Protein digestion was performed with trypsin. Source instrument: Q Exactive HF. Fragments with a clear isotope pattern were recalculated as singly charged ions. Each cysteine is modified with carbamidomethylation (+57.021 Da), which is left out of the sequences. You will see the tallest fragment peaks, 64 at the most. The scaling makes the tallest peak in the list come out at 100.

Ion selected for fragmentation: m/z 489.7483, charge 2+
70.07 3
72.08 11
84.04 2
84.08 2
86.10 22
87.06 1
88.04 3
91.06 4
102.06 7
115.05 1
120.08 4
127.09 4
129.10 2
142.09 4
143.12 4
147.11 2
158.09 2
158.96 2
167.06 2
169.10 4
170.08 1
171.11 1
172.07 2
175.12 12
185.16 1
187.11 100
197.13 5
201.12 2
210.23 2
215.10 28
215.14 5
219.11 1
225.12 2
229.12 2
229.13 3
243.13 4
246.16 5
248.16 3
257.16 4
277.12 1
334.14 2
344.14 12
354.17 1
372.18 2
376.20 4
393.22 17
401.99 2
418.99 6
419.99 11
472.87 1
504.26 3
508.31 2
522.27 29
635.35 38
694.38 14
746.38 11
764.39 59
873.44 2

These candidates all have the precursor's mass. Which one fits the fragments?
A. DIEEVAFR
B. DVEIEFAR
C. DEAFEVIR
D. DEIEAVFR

Choose B, DVEIEFAR. How many b and y ions match? 3 for A, 8 for B, 1 for C and 1 for D.

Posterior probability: 0.99
Labelled peaks:
187.11 → a2
764.39 → y6
635.35 → y5
522.27 → y4
215.10 → b2
86.10 → imm L/I
393.22 → y3
344.14 → b3
175.12 → y1
746.38 → y6-H2O
72.08 → imm V
102.06 → imm E
246.16 → y2
215.14 → EI-CO internal
376.20 → y3-NH3
120.08 → imm F
243.13 → EI internal
504.26 → y4-H2O
229.13 → y2-NH3
88.04 → a1
225.12 → EI-H2O internal
158.09 → y1-NH3
84.04 → imm E-H2O
229.12 → VE internal
201.12 → VE-CO internal
372.18 → EIE internal
354.17 → EIE-H2O internal
277.12 → EF internal
219.11 → FA internal